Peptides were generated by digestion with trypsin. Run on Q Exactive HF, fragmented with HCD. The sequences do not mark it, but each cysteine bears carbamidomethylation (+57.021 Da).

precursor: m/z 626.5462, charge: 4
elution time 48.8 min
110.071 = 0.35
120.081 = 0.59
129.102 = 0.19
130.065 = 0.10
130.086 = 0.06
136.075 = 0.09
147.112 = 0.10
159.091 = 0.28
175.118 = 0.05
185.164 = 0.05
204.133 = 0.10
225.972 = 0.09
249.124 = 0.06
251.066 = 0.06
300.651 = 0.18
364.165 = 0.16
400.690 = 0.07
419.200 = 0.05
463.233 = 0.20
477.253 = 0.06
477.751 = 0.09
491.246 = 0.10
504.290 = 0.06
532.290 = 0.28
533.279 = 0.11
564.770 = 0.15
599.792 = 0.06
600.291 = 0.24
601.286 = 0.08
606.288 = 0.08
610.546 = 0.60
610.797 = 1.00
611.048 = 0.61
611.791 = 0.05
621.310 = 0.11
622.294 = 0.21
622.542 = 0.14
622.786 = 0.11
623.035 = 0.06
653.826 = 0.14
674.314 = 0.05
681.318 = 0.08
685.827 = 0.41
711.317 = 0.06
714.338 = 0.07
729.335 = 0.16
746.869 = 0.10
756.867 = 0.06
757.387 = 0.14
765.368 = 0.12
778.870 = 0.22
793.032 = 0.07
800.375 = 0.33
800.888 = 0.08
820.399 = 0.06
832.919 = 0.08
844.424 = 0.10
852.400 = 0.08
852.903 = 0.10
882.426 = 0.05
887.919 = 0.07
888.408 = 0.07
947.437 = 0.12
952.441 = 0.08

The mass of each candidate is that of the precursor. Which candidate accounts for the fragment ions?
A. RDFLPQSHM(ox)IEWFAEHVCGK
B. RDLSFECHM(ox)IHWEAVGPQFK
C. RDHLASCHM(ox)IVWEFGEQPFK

Answer: A
Per candidate, the matched b and y ions number 22 for A, 1 for B and 2 for C.

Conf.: 99%
Peaks accounted for: 110.071 (H immonium), 120.081 (F immonium), 129.102 (y1-H2O), 130.086 (y1-NH3), 147.112 (y1), 159.091 (W immonium), 204.133 (y2), 300.651 (y5^2), 364.165 (y3), 400.690 (y7^2), 419.200 (b3), 463.233 (y4), 491.246 (b8^2), 504.290 (a4), 532.290 (b4), 564.770 (b9^2), 600.291 (y5), 610.546 (p-CH4SO^4), 610.797 (p-CH4SO^4 13C), 611.048 (p-CH4SO^4 13C2), 621.310 (b10^2), 622.294 (p-NH3^4), 622.542 (p-NH3^4 13C), 622.786 (y10-H2O^2), 685.827 (b11^2), 711.317 (y6-H2O), 729.335 (y6), 757.387 (b6), 778.870 (b12^2), 800.375 (y7), 844.424 (b7), 852.400 (b13^2), 852.903 (b13^2 13C), 887.919 (b14^2), 947.437 (y8), 952.441 (b15^2)